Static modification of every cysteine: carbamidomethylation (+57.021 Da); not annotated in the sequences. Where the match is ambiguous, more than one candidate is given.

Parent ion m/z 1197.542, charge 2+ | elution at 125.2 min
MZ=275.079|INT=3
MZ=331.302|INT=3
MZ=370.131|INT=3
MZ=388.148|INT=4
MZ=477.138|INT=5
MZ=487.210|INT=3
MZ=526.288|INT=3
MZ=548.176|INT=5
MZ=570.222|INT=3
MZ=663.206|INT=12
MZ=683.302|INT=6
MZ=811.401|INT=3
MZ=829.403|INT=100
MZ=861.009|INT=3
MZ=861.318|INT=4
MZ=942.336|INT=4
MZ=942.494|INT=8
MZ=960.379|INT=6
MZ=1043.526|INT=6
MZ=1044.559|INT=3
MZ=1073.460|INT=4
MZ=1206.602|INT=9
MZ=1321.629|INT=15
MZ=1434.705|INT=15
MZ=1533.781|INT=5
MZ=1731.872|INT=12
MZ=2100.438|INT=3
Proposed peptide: ADSNCDPTVIDYTIPGNDDAIK (confidence 0.90)
Modifications: only the fixed ones
Matched intensity: 88%
Cleavages seen: 10 of 21
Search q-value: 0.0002
Protein's organism: Aquifex aeolicus
Specificity: one end was not made by the enzyme
Order taken from the database: A1-N4, P7-T8, P15-K22
Explained peaks: 275.079 = int(NC) | 370.131 = b4-H2O | 388.148 = b4 | 477.138 = int(DSNC) | 526.288 = int(PTVID) | 548.176 = b5 | 663.206 = b6 | 811.401 = y8-H2O | 829.403 = y8 | 861.318 = b8 | 942.494 = y9 | 960.379 = b9 | 1043.526 = y10 | 1073.460 = b10 | 1206.602 = y11 | 1321.629 = y12 | 1434.705 = y13 | 1533.781 = y14 | 1731.872 = y16

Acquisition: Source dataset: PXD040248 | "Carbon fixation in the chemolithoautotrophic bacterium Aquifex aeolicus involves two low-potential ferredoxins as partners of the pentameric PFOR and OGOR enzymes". Organism: Aquifex aeolicus. Recorded for this sample: strain: VF5; material: cells; medium: SME mineral medium with thiosulfate under H2/CO2; time: late exponential phase; extract: total protein extract (5% SDS), S-Trap digestion. Protein digestion was performed with trypsin. Mass spectrometer: Q Exactive. Fragmentation method: HCD.